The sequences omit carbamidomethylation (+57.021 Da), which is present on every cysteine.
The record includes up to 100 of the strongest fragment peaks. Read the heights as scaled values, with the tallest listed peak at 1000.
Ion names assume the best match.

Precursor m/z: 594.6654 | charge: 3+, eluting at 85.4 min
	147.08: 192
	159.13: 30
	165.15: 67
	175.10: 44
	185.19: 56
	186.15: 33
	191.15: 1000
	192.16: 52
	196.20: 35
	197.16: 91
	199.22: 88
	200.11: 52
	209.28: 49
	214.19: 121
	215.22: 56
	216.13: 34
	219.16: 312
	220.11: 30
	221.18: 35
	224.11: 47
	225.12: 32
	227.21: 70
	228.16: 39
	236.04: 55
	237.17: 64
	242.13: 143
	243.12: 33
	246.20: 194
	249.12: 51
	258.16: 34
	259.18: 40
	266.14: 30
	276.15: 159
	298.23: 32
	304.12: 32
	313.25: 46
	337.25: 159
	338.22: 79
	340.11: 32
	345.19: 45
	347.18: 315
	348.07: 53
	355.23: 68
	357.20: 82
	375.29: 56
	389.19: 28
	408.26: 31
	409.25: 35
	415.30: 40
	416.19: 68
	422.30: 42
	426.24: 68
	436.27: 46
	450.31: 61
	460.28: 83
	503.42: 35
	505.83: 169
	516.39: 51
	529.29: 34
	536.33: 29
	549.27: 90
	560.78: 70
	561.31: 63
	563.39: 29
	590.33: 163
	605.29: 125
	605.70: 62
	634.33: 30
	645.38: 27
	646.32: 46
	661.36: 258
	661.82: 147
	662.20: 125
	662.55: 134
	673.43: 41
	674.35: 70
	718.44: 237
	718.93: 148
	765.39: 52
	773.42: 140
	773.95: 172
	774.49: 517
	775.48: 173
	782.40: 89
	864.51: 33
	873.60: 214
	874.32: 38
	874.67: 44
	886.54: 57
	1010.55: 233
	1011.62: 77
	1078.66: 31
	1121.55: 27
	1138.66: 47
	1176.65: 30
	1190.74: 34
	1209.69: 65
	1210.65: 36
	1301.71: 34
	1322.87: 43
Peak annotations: 147.08 [y1+] | 191.15 [a2+] | 219.16 [b2+] | 246.20 [y2+] | 347.18 [b3+] | 357.20 [y3-H2O+] | 375.29 [y3+] | 460.28 [b4+] | 503.42 [y4+] | 505.83 [y9++] | 590.33 [y5+] | 605.29 [y11++] | 661.36 [y6+] | 661.82 [y12++] | 718.44 [y13++] | 773.42 [y14-H2O++] | 774.49 [y7+] | 775.48 [y7+ isotope] | 782.40 [y14++] | 873.60 [y8+] | 1010.55 [y9+] | 1011.62 [y9+ isotope] | 1138.66 [y10+] | 1209.69 [y11+] | 1210.65 [y11+ isotope] | 1322.87 [y12+]
Likeliest peptide: AFQLLAQHVLASQEVK 0.99
Chemical formula: C81H132N22O23; Calculated monoisotopic mass: 1780.9836 Da; Precursor mass error: -5.2 ppm; Share of listed intensity explained: 54%; Bonds covered: 14 of 15; Protein: Uncharacterized protein (AB1Y20_014324, A0AB34IFX8); Taxon: Prymnesium parvum; Observed mass: 1780.974 Da

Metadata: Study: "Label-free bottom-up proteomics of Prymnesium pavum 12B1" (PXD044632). This sample is of Prymnesium parvum origin. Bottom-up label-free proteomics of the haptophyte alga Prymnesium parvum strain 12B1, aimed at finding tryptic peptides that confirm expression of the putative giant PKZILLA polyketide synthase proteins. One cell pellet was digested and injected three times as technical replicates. Recorded for this sample: strain: 12B1; material: lyophilized cell pellet; extract: tryptic peptides (urea/SDS lysate). Digestion of the proteins employed trypsin. Instrument: Orbitrap Fusion; fragmentation: HCD. Low-resolution MS/MS; allow 0.5 m/z on fragment masses.